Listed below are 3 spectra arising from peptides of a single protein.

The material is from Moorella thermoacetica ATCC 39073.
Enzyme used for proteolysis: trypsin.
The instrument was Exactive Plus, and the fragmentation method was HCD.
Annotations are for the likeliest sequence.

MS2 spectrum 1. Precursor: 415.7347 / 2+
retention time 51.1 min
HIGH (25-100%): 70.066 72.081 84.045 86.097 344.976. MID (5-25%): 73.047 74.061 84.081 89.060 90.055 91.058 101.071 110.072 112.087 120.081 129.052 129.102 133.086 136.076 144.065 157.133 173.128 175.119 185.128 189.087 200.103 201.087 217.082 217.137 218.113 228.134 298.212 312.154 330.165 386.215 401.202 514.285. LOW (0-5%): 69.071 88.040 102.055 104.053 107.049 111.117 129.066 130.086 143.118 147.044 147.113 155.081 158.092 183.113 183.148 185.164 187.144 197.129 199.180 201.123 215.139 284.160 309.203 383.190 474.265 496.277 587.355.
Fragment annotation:
| m/z | ion |
|---|---|
| 90.055 | y1 +A |
| 218.113 | y2 +Q |
| 217.082 | b2 +DT |
| 330.165 | b3 +L |
| 401.202 | b4 +A |
| 514.285 | b5 +L |
| 200.103 | y2-H2O |
| 201.087 | y2-NH3 |
| 312.154 | b3-H2O |
| 383.190 | b4-H2O |
| 496.277 | b5-H2O |
| 88.040 | a1 |
| 189.087 | a2 |
| 298.212 | internal-LAL |
| 72.081 | imm. V |
| 74.061 | imm. T |
| 84.045 | imm. Q-NH3 |
| 86.097 | imm. L/I |
| 101.071 | imm. Q |
Potential peptides:
* DTLALVQA	99%

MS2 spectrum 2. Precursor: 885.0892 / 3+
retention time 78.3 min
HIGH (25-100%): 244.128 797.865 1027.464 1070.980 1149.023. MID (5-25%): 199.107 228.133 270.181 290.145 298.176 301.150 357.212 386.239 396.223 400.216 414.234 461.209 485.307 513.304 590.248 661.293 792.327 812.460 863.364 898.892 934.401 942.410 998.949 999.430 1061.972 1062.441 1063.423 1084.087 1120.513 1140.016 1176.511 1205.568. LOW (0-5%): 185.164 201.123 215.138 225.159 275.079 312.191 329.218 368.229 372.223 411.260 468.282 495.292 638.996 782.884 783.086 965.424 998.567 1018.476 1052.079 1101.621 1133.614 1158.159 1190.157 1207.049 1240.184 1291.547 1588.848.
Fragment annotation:
| m/z | ion |
|---|---|
| 290.145 | y2 +DR |
| 461.209 | y4 +GN |
| 590.248 | y5 +E |
| 661.293 | y6 +A |
| 792.327 | y7 +M |
| 863.364 | y8 +A |
| 934.401 | y9 +A |
| 1291.547 | y12 +DIE |
| 797.865 | y14^2 +FR |
| 898.892 | y16^2 +SD |
| 942.410 | y17^2 +S |
| 998.949 | y18^2 +L |
| 1027.464 | y19^2 +G |
| 1070.980 | y20^2 +S |
| 1120.513 | y21^2 +V |
| 1149.023 | y22^2 +G |
| 1205.568 | y23^2 +L |
| 244.128 | b3 +SGV |
| 357.212 | b4 +L |
| 414.234 | b5 +G |
| 513.304 | b6 +V |
| 1061.972 | y20-H2O^2 |
| 1140.016 | y22-H2O^2 |
| 396.223 | b5-H2O |
| 495.292 | b6-H2O |
| 329.218 | a4 |
| 386.239 | a5 |
| 485.307 | a6 |
| 201.123 | internal-LS |
| 270.181 | internal-GVL |
| 301.150 | internal-GVSG |
Potential peptides:
* SGVLGVSGLSSDFRDIEAAMAEGNDR	99%

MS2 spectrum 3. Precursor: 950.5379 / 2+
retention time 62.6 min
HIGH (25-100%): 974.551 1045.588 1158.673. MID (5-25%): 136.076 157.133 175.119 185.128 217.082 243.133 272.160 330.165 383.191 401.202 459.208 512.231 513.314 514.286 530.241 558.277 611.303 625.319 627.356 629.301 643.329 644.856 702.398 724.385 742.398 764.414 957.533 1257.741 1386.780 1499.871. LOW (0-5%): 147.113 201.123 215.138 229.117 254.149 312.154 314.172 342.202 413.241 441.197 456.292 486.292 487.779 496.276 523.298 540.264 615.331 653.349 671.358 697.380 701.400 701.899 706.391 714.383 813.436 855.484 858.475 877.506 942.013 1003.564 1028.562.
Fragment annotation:
| m/z | ion |
|---|---|
| 175.119 | y1 +R |
| 456.292 | y4 +PAL |
| 513.314 | y5 +G |
| 627.356 | y6 +N |
| 764.414 | y7 +H |
| 877.506 | y8 +L |
| 974.551 | y9 +P |
| 487.779 | y9^2 |
| 1045.588 | y10 +A |
| 523.298 | y10^2 |
| 1158.673 | y11 +L |
| 1257.741 | y12 +V |
| 1386.780 | y13 +E |
| 1499.871 | y14 +L |
| 858.475 | y16^2 +SE |
| 185.128 | b2 +AI |
| 272.160 | b3 +S |
| 401.202 | b4 +E |
| 514.286 | b5 +L |
| 643.329 | b6 +E |
| 742.398 | b7 +V |
| 855.484 | b8 +L |
| 957.533 | y9-NH3 |
| 1028.562 | y10-NH3 |
| 254.149 | b3-H2O |
| 383.191 | b4-H2O |
| 496.276 | b5-H2O |
| 625.319 | b6-H2O |
| 724.385 | b7-H2O |
| 714.383 | b14-NH3^2 |
| 157.133 | a2 |
| 486.292 | a5 |
| 615.331 | a6 |
| 942.013 | parent-NH3^2 |
| 201.123 | internal-IS |
| 215.138 | internal-EL-CO |
| 217.082 | internal-SE |
| 229.117 | internal-EV |
| 243.133 | internal-EL |
| 312.154 | internal-ISE-H2O |
| 330.165 | internal-ISE |
| 342.202 | internal-LEV |
| 413.241 | internal-EVLA |
| 459.208 | internal-SELE |
Potential peptides:
* AISELEVLAPLHNGPALR	99%

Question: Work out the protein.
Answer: Acetate kinase (ackA, Q2RJY3).

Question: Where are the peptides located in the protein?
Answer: AISELEVLAPLHNGPALR (111-128), SGVLGVSGLSSDFRDIEAAMAEGNDR (271-296), DTLALVQA (390-397).

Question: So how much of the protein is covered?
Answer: They cover 52 of 397 residues (13%).